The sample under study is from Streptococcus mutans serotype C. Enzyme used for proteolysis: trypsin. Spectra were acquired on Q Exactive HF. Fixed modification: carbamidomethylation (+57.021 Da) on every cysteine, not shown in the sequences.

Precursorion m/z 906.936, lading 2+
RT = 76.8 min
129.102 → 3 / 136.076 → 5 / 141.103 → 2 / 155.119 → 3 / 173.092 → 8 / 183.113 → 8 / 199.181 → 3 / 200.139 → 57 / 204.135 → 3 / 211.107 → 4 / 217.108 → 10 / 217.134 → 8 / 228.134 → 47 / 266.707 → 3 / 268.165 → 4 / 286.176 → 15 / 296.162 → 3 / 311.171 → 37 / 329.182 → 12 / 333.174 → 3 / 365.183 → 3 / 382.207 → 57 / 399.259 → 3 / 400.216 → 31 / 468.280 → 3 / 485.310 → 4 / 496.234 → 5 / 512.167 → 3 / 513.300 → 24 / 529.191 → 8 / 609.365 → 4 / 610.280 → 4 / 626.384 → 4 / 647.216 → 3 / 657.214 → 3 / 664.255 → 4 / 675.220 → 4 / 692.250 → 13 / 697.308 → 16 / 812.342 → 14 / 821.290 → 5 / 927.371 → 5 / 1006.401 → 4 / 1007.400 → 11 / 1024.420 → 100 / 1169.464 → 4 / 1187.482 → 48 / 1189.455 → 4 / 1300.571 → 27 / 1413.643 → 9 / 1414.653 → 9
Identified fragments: y9 at 1024.420; b4-18 at 382.207; a2 at 200.139; y10 at 1187.482; b2 at 228.134; b3-18 at 311.171; b4 at 400.216; y11 at 1300.571; b5 at 513.300; y6 at 697.308; internal ITA at 286.176; y7 at 812.342; internal PDDSNY at 692.250; b3 at 329.182; y9-17 at 1007.400; y12 M+1 at 1414.653; y12 at 1413.643; internal TA at 173.092; imm(Y) at 136.076; y8 at 927.371; y4 at 496.234; b6 at 626.384; y9-18 at 1006.401; b2-17 at 211.107; y10-18 at 1169.464; internal ITA-18 at 268.165; y5 at 610.280; b6-17 at 609.365; y1-18 at 129.102; internal ITAI at 399.259; y2 at 204.135; y3 at 333.174
Possible sequences:
1. NITAILYPDDSNYEGK - 0.99
Modifications: none
Elemental formula: C80H121N19O29
Matched intensity: 87%
Cleavages seen: 13 of 15
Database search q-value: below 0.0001
Organism: Streptococcus mutans